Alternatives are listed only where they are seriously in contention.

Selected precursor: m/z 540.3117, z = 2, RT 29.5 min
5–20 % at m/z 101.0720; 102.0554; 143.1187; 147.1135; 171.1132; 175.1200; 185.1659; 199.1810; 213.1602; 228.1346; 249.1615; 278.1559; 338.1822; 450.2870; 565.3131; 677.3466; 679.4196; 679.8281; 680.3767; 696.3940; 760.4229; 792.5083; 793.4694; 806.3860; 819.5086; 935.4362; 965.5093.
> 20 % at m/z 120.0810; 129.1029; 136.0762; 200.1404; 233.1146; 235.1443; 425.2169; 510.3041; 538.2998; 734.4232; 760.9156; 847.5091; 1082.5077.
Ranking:
* SLSHLPVIVD (70%)
* anything else (30%)
Precursor neutral mass: 1078.609 Da
Marked peaks: 538.30 (b5) | 734.42 (b7) | 847.51 (b8) | 233.11 (y2) | 425.22 (b4) | 510.30 (a5) | 819.51 (a8) | 338.18 (LSH internal)

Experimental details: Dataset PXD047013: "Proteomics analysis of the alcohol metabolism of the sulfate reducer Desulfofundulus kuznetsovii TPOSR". The sample was sourced from Desulfofundulus sp. TPOSR. Experimental condition: strain: TPOSR (DSM 110707); genome: GCF_011393055.1; material: cells; treatment: lactate (20 mM) as electron donor; time: mid-exponential phase. Enzymatic digestion was performed using trypsin. These are HCD spectra acquired on Orbitrap Exploris 480.